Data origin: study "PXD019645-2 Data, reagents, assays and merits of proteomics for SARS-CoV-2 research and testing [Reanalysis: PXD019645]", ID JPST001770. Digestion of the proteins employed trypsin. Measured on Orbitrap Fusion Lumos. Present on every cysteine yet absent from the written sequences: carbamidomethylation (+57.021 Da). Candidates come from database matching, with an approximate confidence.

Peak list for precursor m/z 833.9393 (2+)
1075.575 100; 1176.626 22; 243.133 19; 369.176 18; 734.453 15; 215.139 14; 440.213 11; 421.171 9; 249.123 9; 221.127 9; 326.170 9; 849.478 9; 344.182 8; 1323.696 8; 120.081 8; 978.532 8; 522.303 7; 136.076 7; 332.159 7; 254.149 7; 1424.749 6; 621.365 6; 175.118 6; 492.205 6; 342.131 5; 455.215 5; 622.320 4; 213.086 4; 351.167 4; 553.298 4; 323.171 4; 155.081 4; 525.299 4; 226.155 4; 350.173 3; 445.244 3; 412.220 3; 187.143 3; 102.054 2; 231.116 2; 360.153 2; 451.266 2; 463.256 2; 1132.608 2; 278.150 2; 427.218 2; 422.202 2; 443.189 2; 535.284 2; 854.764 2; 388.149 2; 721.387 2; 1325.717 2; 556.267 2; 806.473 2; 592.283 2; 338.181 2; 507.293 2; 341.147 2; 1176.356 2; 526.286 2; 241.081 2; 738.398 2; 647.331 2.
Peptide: LETFTPEDIVALYR (0.99)
Modifications: none
Molecular formula: C77H119N17O24
Calculated monoisotopic mass: 1665.8614 Da
Mass error: +1.6 ppm
Cleavages seen: 12 of 13
Order not fixed by the main ion series: L1-E2
Labelled peaks: 102.054 (immonium E), 120.081 (immonium F), 136.076 (immonium Y), 175.118 (y(1)+), 215.139 (a(2)+), 221.127 (TF-CO internal), 243.133 (b(2)+), 249.123 (TF internal), 326.170 (b(3)-H2O+), 332.159 (TFT-H2O internal), 338.181 (y(2)+), 342.131 (PED internal), 344.182 (b(3)+), 350.173 (TFT internal), 451.266 (y(3)+), 455.215 (PEDI internal), 522.303 (y(4)+), 621.365 (y(5)+), 734.453 (y(6)+), 849.478 (y(7)+), 978.532 (y(8)+), 1075.575 (y(9)+), 1176.626 (y(10)+), 1323.696 (y(11)+), 1424.749 (y(12)+)